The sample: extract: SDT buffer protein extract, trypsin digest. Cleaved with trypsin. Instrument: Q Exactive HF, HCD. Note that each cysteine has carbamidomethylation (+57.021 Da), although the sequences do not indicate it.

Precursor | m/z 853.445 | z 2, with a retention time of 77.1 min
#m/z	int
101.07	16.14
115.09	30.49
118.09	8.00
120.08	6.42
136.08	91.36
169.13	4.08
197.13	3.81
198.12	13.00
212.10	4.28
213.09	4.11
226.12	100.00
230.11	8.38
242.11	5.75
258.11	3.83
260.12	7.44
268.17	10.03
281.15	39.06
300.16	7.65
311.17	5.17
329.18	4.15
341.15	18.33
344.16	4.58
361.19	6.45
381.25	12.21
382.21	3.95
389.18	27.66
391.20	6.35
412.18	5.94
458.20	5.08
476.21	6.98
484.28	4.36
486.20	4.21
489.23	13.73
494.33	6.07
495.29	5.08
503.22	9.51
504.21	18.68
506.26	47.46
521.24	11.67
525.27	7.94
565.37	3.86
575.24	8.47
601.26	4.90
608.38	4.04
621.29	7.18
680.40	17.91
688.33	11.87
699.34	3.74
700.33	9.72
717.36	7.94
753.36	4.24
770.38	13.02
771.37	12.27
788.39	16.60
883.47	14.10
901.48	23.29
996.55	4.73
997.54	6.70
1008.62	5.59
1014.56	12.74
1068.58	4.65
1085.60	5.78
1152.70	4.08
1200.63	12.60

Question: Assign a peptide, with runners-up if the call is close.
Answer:
  TGTFNPVALLADPQYV (prob. 99%)

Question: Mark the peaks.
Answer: 101.07 -> imm. Q, 118.09 -> y1+, 120.08 -> imm. F, 136.08 -> imm. Y, 169.13 -> internal PV-CO, 197.13 -> internal PV, 198.12 -> internal PQ-CO, 212.10 -> internal NP, 213.09 -> internal DP, 226.12 -> internal PQ, 242.11 -> b3-H2O+, 260.12 -> b3+, 268.17 -> internal PVA, 281.15 -> y2+, 300.16 -> internal LAD, 311.17 -> internal NPV, 341.15 -> internal DPQ, 381.25 -> internal PVAL, 382.21 -> internal NPVA, 389.18 -> b4-H2O+, 391.20 -> y3-H2O+, 412.18 -> internal ADPQ, 489.23 -> y4-NH3+, 494.33 -> internal PVALL, 503.22 -> b5-H2O+, 504.21 -> b5-NH3+, 506.26 -> y4+, 521.24 -> b5+, 565.37 -> internal PVALLA, 601.26 -> b6-NH3+, 621.29 -> y5+, 699.34 -> b7-H2O+, 700.33 -> b7-NH3+, 717.36 -> b7+, 770.38 -> b8-H2O+, 771.37 -> b8-NH3+, 788.39 -> b8+, 883.47 -> b9-H2O+, 901.48 -> b9+, 996.55 -> b10-H2O+, 997.54 -> b10-NH3+, 1014.56 -> b10+, 1068.58 -> b11-NH3+, 1085.60 -> b11+, 1200.63 -> b12+

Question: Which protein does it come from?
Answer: Branched-chain-amino-acid aminotransferase (LOC116306378, A0A6P8J2J0, Actinia tenebrosa), residues 99 to 114.